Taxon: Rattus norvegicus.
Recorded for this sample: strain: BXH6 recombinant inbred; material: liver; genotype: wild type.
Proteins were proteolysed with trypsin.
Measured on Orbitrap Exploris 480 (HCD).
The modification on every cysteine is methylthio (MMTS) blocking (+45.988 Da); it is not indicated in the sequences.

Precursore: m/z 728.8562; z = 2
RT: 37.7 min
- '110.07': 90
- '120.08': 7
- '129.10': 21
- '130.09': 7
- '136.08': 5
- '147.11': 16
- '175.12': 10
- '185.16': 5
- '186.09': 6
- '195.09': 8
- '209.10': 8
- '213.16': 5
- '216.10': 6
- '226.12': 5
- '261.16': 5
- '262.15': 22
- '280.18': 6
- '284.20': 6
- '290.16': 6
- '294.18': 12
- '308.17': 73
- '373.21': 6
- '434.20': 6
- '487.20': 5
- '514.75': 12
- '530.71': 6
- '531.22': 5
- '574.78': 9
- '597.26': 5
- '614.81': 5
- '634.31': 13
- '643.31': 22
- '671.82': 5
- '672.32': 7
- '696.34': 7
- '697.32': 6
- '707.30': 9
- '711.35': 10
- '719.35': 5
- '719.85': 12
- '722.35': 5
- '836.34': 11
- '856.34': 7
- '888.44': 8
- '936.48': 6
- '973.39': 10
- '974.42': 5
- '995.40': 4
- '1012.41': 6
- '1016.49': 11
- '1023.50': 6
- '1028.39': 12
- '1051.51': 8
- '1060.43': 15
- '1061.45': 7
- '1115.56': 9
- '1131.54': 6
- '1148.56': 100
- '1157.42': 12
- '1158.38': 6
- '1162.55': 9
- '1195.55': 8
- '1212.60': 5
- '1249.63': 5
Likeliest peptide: LGLLSHESADGDSR
Match confidence: 99%
Modified residues: none | Molecular formula: C59H97N19O24 | Calculated mass: 1455.6954 Da | Precursor error: +1.7 ppm | Bonds covered: 9 of 13 | Taxon: Rattus norvegicus | Neutral mass: 1455.698 Da
Assignments: y1 = 175.12, y2 = 262.15, y4 = 434.20, y7 = 707.30, y8 = 836.34, y9 = 973.39, y9^2 = 487.20, y10 = 1060.43, y10^2 = 530.71, y13^2 = 672.32, b3 = 284.20, b10 = 1023.50, b12 = 1195.55, y5-H2O = 531.22, prec-H2O^2 = 719.85, H immonium = 110.07